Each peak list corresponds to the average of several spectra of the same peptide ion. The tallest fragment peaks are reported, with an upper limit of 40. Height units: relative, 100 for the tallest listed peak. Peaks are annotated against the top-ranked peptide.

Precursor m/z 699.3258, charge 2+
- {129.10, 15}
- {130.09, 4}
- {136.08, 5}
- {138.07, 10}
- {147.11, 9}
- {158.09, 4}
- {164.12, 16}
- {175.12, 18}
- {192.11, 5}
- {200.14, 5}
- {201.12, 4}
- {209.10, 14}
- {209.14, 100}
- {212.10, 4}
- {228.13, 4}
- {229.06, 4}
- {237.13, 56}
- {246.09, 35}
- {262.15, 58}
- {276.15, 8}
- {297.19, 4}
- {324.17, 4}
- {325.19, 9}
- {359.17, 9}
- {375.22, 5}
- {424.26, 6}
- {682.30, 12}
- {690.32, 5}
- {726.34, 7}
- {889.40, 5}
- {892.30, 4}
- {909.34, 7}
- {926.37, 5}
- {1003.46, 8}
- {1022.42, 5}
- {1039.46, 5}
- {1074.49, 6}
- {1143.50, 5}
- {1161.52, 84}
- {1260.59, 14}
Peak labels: y1 = 175.12, y2 = 262.15, y6 = 726.34, y7 = 889.40, y8 = 1003.46, y9 = 1074.49, y10 = 1161.52, y11 = 1260.59, b2 = 237.13, b3 = 324.17, y1-NH3 = 158.09, y10-H2O = 1143.50, a2 = 209.14, precursor-H2O^2 = 690.32, imm(Y) = 136.08
Leading candidate: HVSANYTFTDSR
Estimated confidence: 99%
Alternative assignments: -
Calculated monoisotopic mass: 1396.6371 Da

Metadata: In terms of species, the sample is from Escherichia coli. Ions fragmented via HCD.